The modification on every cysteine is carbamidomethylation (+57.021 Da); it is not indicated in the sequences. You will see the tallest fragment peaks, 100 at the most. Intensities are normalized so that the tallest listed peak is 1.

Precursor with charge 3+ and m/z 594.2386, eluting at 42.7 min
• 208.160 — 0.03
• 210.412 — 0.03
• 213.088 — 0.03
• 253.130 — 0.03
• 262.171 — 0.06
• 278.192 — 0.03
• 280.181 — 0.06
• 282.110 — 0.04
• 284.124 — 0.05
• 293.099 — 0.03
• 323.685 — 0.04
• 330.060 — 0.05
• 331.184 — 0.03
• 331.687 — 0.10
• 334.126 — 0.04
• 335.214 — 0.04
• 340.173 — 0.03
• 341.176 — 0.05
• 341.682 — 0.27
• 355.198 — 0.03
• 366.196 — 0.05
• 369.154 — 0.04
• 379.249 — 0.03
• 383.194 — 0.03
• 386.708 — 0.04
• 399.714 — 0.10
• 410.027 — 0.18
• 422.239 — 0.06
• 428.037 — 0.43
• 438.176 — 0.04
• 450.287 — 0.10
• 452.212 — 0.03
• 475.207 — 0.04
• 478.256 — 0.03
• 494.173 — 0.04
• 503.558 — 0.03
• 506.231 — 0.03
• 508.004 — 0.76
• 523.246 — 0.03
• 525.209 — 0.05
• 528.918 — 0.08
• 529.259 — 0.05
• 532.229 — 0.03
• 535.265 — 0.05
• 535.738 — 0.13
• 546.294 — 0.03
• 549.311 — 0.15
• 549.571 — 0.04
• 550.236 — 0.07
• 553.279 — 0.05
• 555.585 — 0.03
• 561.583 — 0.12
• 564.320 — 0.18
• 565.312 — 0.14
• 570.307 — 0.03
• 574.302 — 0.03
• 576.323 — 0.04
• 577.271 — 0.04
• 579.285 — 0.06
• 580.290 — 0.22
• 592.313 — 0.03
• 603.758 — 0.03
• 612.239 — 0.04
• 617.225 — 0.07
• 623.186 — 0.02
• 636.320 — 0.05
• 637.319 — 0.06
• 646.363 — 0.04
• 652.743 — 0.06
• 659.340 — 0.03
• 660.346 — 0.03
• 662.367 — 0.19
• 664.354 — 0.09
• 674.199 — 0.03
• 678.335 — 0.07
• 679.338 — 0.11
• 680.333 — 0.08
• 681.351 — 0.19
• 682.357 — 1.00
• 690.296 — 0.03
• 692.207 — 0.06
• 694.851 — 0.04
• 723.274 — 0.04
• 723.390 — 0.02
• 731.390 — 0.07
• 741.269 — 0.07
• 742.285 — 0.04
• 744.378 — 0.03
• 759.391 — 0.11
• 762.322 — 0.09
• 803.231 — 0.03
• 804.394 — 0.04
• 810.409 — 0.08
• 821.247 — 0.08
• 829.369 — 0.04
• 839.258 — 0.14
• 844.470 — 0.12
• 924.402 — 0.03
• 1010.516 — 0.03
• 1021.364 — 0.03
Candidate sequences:
#1 SSGHS[Phospho]SSELS[Phospho]PDAVEK[Label:2H(4)] | favoured, 65%
#2 SSGHSS[Phospho]SELS[Phospho]PDAVEK[Label:2H(4)] | outside chance, 15%
#3 SS[Phospho]GHSSSELS[Phospho]PDAVEK[Label:2H(4)] | outside chance, 10%
#4 S[Phospho]SGHSSSELS[Phospho]PDAVEK[Label:2H(4)] | outside chance, 10%
Taxon: Homo sapiens
Precursor neutral mass: 1779.694 Da
Annotation, assuming the first: 662.367 -> y6; 565.312 -> y5; 839.258 -> b8; 561.583 -> precursor-H3PO4+++; 844.470 -> y8-H3PO4; 331.687 -> y6++; 450.287 -> y4; 821.247 -> b8-H2O; 731.390 -> y7-H3PO4; 617.225 -> b12-H3PO4++; 280.181 -> y2; 692.207 -> b7-H2O; 262.171 -> y2-H2O; 652.743 -> b13-H3PO4++; 366.196 -> y7-H3PO4++; 284.124 -> int PDA; 525.209 -> b6-H3PO4; 438.176 -> b5-H3PO4; 369.154 -> b4; 612.239 -> b7-H3PO4; 829.369 -> y7; 1021.364 -> b10-H3PO4; 379.249 -> y3; 383.194 -> int PDAV; 623.186 -> b6

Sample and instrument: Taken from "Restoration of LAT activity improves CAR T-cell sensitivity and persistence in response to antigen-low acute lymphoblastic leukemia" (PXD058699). Organism of origin: Homo sapiens. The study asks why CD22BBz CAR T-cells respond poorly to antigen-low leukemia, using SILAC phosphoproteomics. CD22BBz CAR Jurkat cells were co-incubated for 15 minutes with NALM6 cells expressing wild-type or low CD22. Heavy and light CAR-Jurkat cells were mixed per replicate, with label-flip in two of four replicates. Recorded for this sample: strain: Jurkat (CD22BBz CAR clone) co-incubated with NALM6; material: cells; time: 15 min co-incubation; extract: phosphopeptides (TiO2 and Fe-NTA enrichment); fraction: high pH fraction 6. The digestion used trypsin. MS2 spectra: HCD, acquired on Q Exactive HF-X.